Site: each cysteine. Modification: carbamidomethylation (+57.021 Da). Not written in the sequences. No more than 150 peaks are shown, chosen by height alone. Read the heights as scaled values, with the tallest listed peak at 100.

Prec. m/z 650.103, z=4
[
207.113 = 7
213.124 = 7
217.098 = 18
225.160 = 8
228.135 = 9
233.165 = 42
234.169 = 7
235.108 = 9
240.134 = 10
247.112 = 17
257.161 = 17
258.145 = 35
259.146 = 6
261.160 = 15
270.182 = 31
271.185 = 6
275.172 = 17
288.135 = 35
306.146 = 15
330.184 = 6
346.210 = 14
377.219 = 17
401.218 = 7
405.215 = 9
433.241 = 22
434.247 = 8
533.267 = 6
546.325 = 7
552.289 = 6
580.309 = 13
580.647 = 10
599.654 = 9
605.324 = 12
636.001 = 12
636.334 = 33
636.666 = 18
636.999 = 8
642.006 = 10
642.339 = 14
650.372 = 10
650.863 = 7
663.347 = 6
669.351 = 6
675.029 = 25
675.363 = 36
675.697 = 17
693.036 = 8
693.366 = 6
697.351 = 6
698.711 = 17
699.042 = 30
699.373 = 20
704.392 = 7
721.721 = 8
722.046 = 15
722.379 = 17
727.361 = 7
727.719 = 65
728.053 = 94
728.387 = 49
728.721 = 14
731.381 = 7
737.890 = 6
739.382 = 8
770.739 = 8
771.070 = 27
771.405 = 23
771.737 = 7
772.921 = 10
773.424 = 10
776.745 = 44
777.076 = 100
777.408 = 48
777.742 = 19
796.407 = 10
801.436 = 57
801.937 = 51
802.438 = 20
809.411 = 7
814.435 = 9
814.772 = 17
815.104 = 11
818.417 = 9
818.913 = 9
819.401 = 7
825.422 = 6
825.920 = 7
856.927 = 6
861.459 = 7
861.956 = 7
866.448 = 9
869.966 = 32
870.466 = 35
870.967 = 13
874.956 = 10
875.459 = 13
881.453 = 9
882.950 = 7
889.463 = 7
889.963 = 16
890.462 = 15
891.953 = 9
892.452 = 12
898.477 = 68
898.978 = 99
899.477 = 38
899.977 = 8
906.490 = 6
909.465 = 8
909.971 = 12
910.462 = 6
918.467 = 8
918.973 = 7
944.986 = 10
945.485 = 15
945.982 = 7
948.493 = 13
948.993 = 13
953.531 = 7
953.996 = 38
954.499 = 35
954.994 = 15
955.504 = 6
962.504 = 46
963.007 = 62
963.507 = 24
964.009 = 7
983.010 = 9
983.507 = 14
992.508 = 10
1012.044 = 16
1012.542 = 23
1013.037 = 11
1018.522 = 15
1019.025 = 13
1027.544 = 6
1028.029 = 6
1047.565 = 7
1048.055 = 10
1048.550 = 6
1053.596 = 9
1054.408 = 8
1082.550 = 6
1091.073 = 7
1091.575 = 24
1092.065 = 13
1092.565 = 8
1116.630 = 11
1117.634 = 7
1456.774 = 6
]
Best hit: GVIFSAVQGHGANSRPLTTSALSAQK, probability 0.99
Mods: none
Molecular formula: C112H185N35O36
Intensity explained: 67%
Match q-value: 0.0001
Source protein: 3'(2'),5'-bisphosphate nucleotidase (FUG_LOCUS187954, A0A2H3FHT7)
Precursor neutral mass: 2596.383 Da
Annotation:
257.161: y2-H2O
258.145: y2-NH3
259.146: y2-NH3 M+1
270.182: b3
271.185: b3 M+1
275.172: y2
288.135: int FSA-H2O
306.146: int FSA
346.210: y3
405.215: int FSAV
433.241: y4
434.247: y4 M+1
546.325: y5
580.309: y17^3
580.647: y17^3 M+1
642.006: y19^3
642.339: y19^3 M+1
675.029: y20^3
675.363: y20^3 M+1
675.697: y20^3 M+2
698.711: y21^3
699.042: y21^3 M+1
699.373: y21^3 M+2
704.392: y7
727.719: y22^3
728.053: y22^3 M+1
728.387: y22^3 M+2
728.721: y22^3 M+3
772.921: y15^2
773.424: y15^2 M+1
776.745: y23^3
777.076: y23^3 M+1
777.408: y23^3 M+2
777.742: y23^3 M+3
801.436: y16^2
801.937: y16^2 M+1
802.438: y16^2 M+2
814.435: y24^3
814.772: y24^3 M+1
815.104: y24^3 M+2
861.459: y17-NH3^2
861.956: y17-NH3^2 M+1
869.966: y17^2
870.466: y17^2 M+1
870.967: y17^2 M+2
889.463: y9-NH3
889.963: y18-NH3^2
890.462: y18-NH3^2 M+1
898.477: y18^2
898.978: y18^2 M+1
899.477: y18^2 M+2
899.977: y18^2 M+3
906.490: y9
953.996: y19-NH3^2
954.499: y19-NH3^2 M+1
954.994: y19-NH3^2 M+2
955.504: y19-NH3^2 M+3
962.504: y19^2
963.007: y19^2 M+1
963.507: y19^2 M+2
964.009: y19^2 M+3
1012.044: y20^2
1012.542: y20^2 M+1
1013.037: y20^2 M+2
1047.565: y21^2
1091.073: y22^2
1116.630: y11
1117.634: y11 M+1
1456.774: y14-NH3

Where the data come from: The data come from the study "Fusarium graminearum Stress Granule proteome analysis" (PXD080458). Derived from Fusarium graminearum. Recorded for this sample: extract: stress granule-enriched fraction. Digestion was done with trypsin. Spectrometer: Q Exactive.